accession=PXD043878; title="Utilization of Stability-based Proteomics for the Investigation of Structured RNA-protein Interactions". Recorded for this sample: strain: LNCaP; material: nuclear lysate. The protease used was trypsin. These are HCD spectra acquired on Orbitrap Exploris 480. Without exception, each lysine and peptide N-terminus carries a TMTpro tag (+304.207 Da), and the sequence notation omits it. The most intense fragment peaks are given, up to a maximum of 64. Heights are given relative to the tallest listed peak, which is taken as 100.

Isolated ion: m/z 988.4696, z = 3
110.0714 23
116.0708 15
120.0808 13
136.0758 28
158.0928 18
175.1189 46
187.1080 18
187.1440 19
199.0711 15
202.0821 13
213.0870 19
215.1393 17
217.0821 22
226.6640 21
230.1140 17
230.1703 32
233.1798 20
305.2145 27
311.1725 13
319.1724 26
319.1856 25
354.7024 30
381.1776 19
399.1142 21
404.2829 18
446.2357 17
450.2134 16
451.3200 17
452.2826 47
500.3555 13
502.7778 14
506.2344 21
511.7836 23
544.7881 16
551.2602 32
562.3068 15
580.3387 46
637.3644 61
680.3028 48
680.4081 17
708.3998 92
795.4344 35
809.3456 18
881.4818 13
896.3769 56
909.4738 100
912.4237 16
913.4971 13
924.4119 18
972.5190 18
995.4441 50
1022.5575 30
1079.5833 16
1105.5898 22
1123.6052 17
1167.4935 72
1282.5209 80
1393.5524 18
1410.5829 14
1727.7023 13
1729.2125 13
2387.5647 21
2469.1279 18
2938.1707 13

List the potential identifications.
FQGASNLTLSETQN(deam)GDVSEETMGSR
Chance of being right: 0.99

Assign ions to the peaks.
[(120.0808, "immonium F"), (158.0928, "y1-NH3"), (175.1189, "y1"), (187.1080, "int VS"), (187.1440, "int LT-CO"), (199.0711, "int SE-H2O"), (202.0821, "int SN"), (215.1393, "int LT"), (217.0821, "int SE"), (230.1140, "int TQ"), (305.2145, "intact tag"), (319.1724, "y3"), (450.2134, "y4"), (452.2826, "b1"), (551.2602, "y5"), (580.3387, "b2"), (637.3644, "b3"), (680.3028, "y6"), (680.4081, "a4"), (708.3998, "b4"), (795.4344, "b5"), (809.3456, "y7"), (881.4818, "a6"), (896.3769, "y8"), (909.4738, "b6"), (995.4441, "y9"), (1022.5575, "b7"), (1105.5898, "b8-H2O"), (1123.6052, "b8"), (1167.4935, "y11"), (1282.5209, "y12"), (1393.5524, "y13-NH3"), (1410.5829, "y13"), (1727.7023, "y16")]

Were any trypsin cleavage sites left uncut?
The peptide contains none.

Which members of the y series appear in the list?
y1, y3, y4, y5, y6, y7, y8, y9, y11, y12, y13 and y16.

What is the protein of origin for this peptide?
ATP-dependent RNA helicase DDX18 (DDX18, Q9NVP1), residues 27 to 51.

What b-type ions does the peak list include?
b1, b2, b3, b4, b5, b6, b7 and b8.